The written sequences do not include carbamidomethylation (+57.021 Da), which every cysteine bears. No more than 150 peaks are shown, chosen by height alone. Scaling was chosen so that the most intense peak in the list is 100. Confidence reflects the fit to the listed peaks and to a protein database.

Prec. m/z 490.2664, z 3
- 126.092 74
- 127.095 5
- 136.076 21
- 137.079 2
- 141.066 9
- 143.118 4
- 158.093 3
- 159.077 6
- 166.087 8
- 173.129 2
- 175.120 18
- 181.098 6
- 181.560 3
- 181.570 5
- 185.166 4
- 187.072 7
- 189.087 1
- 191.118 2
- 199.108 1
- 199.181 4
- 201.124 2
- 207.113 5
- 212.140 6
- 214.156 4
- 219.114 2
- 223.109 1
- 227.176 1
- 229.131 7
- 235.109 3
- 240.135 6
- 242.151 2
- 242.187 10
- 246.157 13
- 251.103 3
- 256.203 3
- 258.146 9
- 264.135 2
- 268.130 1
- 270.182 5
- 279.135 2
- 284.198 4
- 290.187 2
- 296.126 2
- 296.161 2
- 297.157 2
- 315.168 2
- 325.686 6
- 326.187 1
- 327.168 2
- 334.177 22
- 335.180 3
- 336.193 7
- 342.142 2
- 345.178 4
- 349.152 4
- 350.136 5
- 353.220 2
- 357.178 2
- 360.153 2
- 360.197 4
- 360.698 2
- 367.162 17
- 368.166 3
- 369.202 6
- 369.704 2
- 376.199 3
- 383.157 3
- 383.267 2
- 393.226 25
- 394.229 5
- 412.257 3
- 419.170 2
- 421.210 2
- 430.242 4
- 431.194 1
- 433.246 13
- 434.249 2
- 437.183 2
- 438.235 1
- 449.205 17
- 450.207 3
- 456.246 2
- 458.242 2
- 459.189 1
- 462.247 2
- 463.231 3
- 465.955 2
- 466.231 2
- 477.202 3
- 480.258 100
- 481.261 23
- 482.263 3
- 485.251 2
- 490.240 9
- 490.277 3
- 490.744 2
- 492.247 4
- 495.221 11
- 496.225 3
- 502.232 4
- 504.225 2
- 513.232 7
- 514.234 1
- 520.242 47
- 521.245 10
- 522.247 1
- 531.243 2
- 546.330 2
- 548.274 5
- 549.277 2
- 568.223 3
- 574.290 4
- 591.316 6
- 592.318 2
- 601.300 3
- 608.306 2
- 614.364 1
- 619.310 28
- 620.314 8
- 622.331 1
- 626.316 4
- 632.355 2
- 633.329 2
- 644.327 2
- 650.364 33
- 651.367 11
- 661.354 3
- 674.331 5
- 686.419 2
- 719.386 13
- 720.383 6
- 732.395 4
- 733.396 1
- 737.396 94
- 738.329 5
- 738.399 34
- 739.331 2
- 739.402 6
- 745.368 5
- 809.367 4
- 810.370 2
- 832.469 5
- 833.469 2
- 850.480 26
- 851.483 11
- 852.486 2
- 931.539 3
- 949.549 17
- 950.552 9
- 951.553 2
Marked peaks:
y_1 +R: 175.120
y_2 +A: 246.157
y_3 +F: 393.226
y_4 +S: 480.258
y_5 +K[+42.0106]: 650.364
y_5++: 325.686
y_6 +S: 737.396
y_6++: 369.202
y_7 +I: 850.480
y_8 +V: 949.549
b_2 +AD: 187.072
b_3 +Y: 350.136
b_4 +K[+42.0106]: 520.242
b_5 +V: 619.310
b_6 +I: 732.395
y_1-NH3: 158.093
y_2-NH3: 229.131
y_3-NH3: 376.199
y_4-H2O: 462.247
y_4-NH3: 463.231
y_5-H2O: 632.355
y_6-H2O: 719.386
y_6-H2O++: 360.197
y_7-H2O: 832.469
y_8-H2O: 931.539
b_4-H2O: 502.232
b_5-H2O: 601.300
a_2: 159.077
a_4: 492.247
a_5: 591.316
int IS-CO: 173.129
int FA-CO: 191.118
int IS: 201.124
int SF-CO: 207.113
int FA: 219.114
int SF: 235.109
int SK[+42.0106]-H2O: 240.135
int K[+42.0106]V-CO: 242.187
int SK[+42.0106]: 258.146
int K[+42.0106]V: 270.182
int SK[+42.0106]S-H2O: 327.168
int YK[+42.0106]: 334.177
int SK[+42.0106]S: 345.178
int K[+42.0106]VI: 383.267
int YK[+42.0106]V: 433.246
int DYK[+42.0106]: 449.205
int YK[+42.0106]VI: 546.330
int DYK[+42.0106]V: 548.274
imm. K(ac)-NH3: 126.092
imm. Y: 136.076
imm. K(ac): 143.118
imm. K(ac)-NH3 isotope: 127.095
imm. Y isotope: 137.079
y_5++ isotope: 326.187
int YK[+42.0106] isotope: 335.180
y_6-H2O++ isotope: 360.698
y_6++ isotope: 369.704
y_3 isotope: 394.229
int YK[+42.0106]V isotope: 434.249
int DYK[+42.0106] isotope: 450.207
y_4 isotope: 481.261
y_4 2nd isotope: 482.263
b_4 isotope: 521.245
b_4 2nd isotope: 522.247
int DYK[+42.0106]V isotope: 549.277
a_5 isotope: 592.318
b_5 isotope: 620.314
y_5 isotope: 651.367
y_6-H2O isotope: 720.383
b_6 isotope: 733.396
y_6 isotope: 738.399
y_6 2nd isotope: 739.402
y_7-H2O isotope: 833.469
y_7 isotope: 851.483
y_7 2nd isotope: 852.486
y_8 isotope: 950.552
y_8 2nd isotope: 951.553
Sequences that fit:
* ADYK[+42.0106]VISK[+42.0106]SFAR - 0.90
PTMs: acetylation on K4 and acetylation on K8
Monoisotopic mass: 1467.7722 Da
Precursor error: +3.5 ppm
Bonds covered: 10 of 11
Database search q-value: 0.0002
Species: Saccharomyces cerevisiae
Observed mass: 1467.777 Da
Order not shown by the fragments: A1-D2

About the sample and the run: Sample organism: Saccharomyces cerevisiae. The sample: material: cells; medium: medium lacking leucine and uracil. The proteins had been digested by trypsin. Spectra were acquired by HCD fragmentation; the instrument was Orbitrap Eclipse.